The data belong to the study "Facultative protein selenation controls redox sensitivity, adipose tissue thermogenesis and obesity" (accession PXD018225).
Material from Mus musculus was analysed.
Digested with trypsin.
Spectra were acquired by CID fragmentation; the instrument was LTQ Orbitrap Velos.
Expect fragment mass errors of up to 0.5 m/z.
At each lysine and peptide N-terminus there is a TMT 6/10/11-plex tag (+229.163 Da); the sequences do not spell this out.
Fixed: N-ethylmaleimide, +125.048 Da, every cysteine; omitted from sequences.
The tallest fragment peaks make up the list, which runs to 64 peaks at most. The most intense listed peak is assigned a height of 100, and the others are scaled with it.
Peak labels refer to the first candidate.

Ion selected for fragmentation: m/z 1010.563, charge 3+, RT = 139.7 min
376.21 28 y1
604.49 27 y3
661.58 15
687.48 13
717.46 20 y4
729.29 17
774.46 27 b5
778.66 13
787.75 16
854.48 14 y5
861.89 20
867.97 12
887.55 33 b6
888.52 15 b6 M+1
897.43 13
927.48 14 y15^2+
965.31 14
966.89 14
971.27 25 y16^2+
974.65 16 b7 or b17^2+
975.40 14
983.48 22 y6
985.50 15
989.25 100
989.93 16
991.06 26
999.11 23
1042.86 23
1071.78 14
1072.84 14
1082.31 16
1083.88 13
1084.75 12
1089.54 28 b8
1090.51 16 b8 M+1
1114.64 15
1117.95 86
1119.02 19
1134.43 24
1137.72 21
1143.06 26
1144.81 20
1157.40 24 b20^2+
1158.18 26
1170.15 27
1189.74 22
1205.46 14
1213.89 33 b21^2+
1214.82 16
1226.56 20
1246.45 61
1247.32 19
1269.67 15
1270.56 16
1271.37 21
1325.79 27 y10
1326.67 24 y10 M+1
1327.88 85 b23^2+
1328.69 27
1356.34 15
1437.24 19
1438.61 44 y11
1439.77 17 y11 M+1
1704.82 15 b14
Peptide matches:
1. NGFLLLSDSNTTVLGGEVEHLIDK (prob. 99%)
Monoisotopic mass: 3028.6487 Da | Matched intensity: 37% | Bond coverage: 11 of 23 | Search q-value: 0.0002 | From protein: Tudor domain-containing protein 3 (Tdrd3, Q91W18) | Taxon: Mus musculus | Measured neutral mass: 3028.667 Da